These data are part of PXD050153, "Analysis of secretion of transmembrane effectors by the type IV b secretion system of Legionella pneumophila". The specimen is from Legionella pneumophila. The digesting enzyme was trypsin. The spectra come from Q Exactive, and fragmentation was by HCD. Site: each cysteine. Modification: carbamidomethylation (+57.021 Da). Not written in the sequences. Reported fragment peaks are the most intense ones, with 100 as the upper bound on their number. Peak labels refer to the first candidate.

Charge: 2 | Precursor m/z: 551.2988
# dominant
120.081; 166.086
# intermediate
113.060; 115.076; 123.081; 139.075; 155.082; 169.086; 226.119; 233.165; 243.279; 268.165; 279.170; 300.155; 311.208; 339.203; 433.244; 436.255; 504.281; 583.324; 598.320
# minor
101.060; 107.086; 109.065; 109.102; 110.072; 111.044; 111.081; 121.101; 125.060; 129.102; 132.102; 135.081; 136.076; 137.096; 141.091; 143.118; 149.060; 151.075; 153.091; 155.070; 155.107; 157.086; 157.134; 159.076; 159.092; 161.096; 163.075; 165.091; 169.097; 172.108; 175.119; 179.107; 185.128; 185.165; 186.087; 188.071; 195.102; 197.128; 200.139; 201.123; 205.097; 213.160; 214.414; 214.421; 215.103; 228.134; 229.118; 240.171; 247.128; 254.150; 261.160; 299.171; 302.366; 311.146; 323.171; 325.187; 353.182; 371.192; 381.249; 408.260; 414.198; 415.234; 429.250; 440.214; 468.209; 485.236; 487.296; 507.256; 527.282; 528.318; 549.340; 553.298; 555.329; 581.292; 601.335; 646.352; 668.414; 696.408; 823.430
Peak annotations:
166.086 → y1 +F
279.170 → y2 +L
504.281 → y5 +PGA
300.155 → b3 +ADL
371.192 → b4 +A
485.236 → b5 +N
598.320 → b6 +I
823.430 → b9 +PGA
261.160 → y2-H2O
353.182 → b4-H2O
468.209 → b5-NH3
581.292 → b6-NH3
159.076 → a2
226.119 → PGA internal
268.165 → IPG internal
299.171 → LAN internal
325.187 → NIP internal
339.203 → IPGA internal
414.198 → DLAN internal
120.081 → F immonium
Interpretation: ADLANIPGALF
Assignment confidence: 0.99
Alternative assignments: none found
Molecular formula: C51H80N12O15